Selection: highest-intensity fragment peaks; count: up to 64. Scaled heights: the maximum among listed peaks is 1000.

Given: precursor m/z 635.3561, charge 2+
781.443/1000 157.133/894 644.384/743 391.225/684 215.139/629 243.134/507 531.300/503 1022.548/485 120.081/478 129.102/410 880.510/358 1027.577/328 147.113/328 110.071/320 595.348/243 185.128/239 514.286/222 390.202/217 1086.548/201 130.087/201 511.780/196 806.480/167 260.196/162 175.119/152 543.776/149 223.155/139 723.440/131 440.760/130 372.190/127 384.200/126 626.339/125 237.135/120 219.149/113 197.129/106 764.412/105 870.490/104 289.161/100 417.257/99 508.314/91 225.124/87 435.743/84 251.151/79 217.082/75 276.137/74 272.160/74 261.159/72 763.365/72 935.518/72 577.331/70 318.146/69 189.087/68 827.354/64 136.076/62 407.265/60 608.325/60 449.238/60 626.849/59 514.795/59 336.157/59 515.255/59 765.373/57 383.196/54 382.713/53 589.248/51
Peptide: EIFVHINKGGR
P(correct): 99%
Mods: none; Calculated mass: 1268.6990 Da; Matched intensity: 56%; Precursor neutral mass: 1268.698 Da
Peak identities: 781.443 (y7), 644.384 (y6), 391.225 (y7++), 215.139 (a2), 243.134 (b2), 531.300 (y5), 120.081 (imm(F)), 880.510 (y8), 1027.577 (y9), 110.071 (imm(H)), 390.202 (b3), 175.119 (y1), 223.155 (int(HI-CO)), 440.760 (y8++), 372.190 (b3-H2O), 384.200 (int(FVH)), 237.135 (int(VH)), 764.412 (y7-NH3), 289.161 (y3), 417.257 (y4), 225.124 (b2-H2O), 251.151 (int(HI)), 261.159 (int(IF)), 608.325 (b5-H2O), 626.849 (parent-NH3++), 382.713 (y7-NH3++)

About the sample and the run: Frag. method: HCD. No biological sample was used; the peptides were synthesised.